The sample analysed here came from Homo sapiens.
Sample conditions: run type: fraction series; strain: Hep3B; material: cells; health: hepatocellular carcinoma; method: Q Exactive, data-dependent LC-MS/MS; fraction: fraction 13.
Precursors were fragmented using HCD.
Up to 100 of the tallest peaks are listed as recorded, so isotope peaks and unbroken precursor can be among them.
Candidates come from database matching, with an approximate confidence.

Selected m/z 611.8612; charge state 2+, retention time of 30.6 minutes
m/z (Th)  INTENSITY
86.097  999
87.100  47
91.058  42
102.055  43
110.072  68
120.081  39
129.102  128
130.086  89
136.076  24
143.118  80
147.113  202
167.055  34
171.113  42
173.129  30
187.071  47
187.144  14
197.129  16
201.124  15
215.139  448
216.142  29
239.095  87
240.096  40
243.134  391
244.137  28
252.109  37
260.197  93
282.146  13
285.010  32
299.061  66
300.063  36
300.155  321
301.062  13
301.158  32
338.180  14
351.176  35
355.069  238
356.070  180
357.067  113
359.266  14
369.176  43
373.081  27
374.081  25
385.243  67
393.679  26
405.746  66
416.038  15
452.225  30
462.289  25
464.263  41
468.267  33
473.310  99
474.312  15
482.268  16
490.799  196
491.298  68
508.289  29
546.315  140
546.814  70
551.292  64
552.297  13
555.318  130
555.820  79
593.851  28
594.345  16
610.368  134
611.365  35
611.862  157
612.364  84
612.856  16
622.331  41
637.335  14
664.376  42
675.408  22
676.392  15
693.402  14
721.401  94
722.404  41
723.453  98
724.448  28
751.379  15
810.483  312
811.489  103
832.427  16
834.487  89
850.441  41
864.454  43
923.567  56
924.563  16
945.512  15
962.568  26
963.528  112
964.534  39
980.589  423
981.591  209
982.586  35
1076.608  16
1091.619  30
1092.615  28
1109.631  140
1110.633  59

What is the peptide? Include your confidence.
{"IEGLSLHNVLK": 0.99}

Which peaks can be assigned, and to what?
immonium L/I 86.097
immonium L/I iso1 87.100
immonium E 102.055
immonium H 110.072
y1-H2O 129.102
y1-NH3 130.086
int. GL-CO 143.118
y1 147.113
int. GL 171.113
int. LS-CO 173.129
int. EG 187.071
int. LS 201.124
a2 215.139
a2 iso1 216.142
b2 243.134
b2 iso1 244.137
int. HN 252.109
y2 260.197
b3-H2O 282.146
b3 300.155
b3 iso1 301.158
int. SLH 338.180
int. HNV 351.176
y3 359.266
y7 2+ 405.746
int. SLHN 452.225
y8 2+ 462.289
int. LHNV 464.263
y4 473.310
y4 iso1 474.312
b9 2+ 482.268
y9 2+ 490.799
y9 2+ iso1 491.298
y10-H2O 2+ 546.315
y10-H2O 2+ iso1 546.814
y10 2+ 555.318
y10 2+ iso1 555.820
precursor 2+ 611.862
precursor 2+ iso1 612.364
y6 723.453
y7 810.483
y7 iso1 811.489
b8 864.454
y8 923.567
y8 iso1 924.563
b9-H2O 945.512
b9 963.528
b9 iso1 964.534
y9 980.589
y9 iso1 981.591
b10 1076.608
y10-H2O 1091.619
y10-H2O iso1 1092.615
y10 1109.631
y10 iso1 1110.633

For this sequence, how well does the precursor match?
Calc. m/z 611.8613, error -0.2 ppm.